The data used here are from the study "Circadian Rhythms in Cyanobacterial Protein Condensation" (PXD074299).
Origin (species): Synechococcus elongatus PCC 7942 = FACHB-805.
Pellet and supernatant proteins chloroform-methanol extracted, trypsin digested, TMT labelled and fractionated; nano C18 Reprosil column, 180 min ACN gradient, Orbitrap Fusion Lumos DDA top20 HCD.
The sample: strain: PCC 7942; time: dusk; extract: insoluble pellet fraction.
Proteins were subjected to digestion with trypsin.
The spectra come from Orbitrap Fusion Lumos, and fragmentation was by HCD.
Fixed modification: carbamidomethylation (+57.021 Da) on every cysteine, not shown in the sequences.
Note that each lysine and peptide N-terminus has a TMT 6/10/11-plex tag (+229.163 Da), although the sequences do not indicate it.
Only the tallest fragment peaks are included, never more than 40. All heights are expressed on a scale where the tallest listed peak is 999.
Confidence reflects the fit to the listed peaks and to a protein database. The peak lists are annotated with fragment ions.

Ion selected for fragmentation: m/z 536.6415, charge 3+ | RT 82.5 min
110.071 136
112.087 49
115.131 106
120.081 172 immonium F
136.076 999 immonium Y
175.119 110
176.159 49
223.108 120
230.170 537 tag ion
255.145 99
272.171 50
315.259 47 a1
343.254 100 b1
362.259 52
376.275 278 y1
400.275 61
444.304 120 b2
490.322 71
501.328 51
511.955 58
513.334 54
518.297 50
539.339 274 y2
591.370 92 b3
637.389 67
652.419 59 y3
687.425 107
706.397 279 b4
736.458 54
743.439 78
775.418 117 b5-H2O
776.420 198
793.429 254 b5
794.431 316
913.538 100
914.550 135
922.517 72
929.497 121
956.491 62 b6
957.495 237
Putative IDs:
1) LTFDSYLYK (confidence 99%)
Modifications: only the fixed ones; Calculated monoisotopic mass: 1606.9012 Da; Intensity explained: 57%; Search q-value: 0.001; From protein: Geranylgeranyl reductase (Synpcc7942_0385, Q31RA2); Organism: Synechococcus elongatus; Precursor neutral mass: 1606.903 Da; Residues whose order the peaks leave open: none